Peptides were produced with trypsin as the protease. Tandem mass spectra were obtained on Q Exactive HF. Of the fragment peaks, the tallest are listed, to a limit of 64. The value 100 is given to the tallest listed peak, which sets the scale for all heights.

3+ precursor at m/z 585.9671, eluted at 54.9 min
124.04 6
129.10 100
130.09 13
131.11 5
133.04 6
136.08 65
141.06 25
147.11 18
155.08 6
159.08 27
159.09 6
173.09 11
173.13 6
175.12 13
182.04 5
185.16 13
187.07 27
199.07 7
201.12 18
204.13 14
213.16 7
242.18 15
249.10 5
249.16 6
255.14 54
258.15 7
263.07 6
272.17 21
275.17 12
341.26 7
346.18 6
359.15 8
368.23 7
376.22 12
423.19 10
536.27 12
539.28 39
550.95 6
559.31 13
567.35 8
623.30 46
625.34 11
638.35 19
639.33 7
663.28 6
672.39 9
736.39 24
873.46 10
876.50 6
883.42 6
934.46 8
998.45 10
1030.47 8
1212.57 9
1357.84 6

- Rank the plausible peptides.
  {"IKVTTSQDM[Oxidation]LSIM[Oxidation]EK": "very high"}

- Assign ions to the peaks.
  129.10 -> y1-H2O, 623.30 -> y5, 736.39 -> y6, 147.11 -> y1, 242.18 -> b2, 130.09 -> y1-NH3, 536.27 -> y4, 998.45 -> y8, 423.19 -> y3, 873.46 -> b8, 672.39 -> y6-CH4SO, 934.46 -> y8-CH4SO, 341.26 -> b3, 258.15 -> y2-H2O, 883.42 -> y7

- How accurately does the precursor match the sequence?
  The m/z calculates to 585.9671, so the error is 0.0 ppm.

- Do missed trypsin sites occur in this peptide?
  Uncut after K2; total 1.